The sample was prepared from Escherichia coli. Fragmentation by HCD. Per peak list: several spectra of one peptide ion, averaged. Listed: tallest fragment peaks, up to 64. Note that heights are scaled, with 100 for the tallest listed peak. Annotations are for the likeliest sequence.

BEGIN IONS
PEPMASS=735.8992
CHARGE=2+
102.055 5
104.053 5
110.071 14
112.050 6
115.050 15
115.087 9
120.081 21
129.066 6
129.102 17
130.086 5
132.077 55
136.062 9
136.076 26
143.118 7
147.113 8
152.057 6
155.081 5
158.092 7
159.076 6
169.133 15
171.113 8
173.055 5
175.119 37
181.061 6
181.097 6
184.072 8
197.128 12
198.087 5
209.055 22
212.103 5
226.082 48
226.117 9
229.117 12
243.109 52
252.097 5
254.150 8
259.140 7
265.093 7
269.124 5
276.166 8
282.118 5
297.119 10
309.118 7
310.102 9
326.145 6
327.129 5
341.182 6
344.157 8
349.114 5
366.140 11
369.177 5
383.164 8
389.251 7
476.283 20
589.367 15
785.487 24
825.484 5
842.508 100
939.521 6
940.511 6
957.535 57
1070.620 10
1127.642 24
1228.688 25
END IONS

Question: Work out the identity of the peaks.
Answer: y1 +R at 175.119, y2 +T at 276.166, y3 +L at 389.251, y4 +S at 476.283, y5 +L at 589.367, y7 +PV at 785.487, y8 +G at 842.508, y9 +N(+0.98) at 957.535, y10 +L at 1070.620, y11 +G at 1127.642, y12 +T at 1228.688, b2 +NQ at 243.109, b3 +T at 344.157, y1-NH3 at 158.092, y2-NH3 at 259.140, y8-NH3 at 825.484, y9-H2O at 939.521, y9-NH3 at 940.511, b2-NH3 at 226.082, b3-H2O at 326.145, b3-NH3 at 327.129, b4-H2O at 383.164, internal GL-CO at 143.118, internal GP at 155.081, internal TG at 159.076, internal PV-CO at 169.133, internal GL at 171.113, internal N(+0.98)G at 173.055, internal PV at 197.128, internal LN(+0.98) at 229.117, internal GPV at 254.150, internal N(+0.98)GPV at 369.177

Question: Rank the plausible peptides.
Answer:
- NQTGLN(+0.98)GPVLSLTR: very high

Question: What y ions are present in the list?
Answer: y1, y2, y3, y4, y5, y7, y8, y9, y10, y11 and y12.

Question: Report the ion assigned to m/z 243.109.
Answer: m/z 243.109 is identified as b2, representing the first 2 residues (NQ), charge 1+.

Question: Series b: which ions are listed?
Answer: b2 and b3.

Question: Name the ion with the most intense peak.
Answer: The ion y8 accounts for m/z 842.508: the last 8 residues (GPVLSLTR), charge 1+.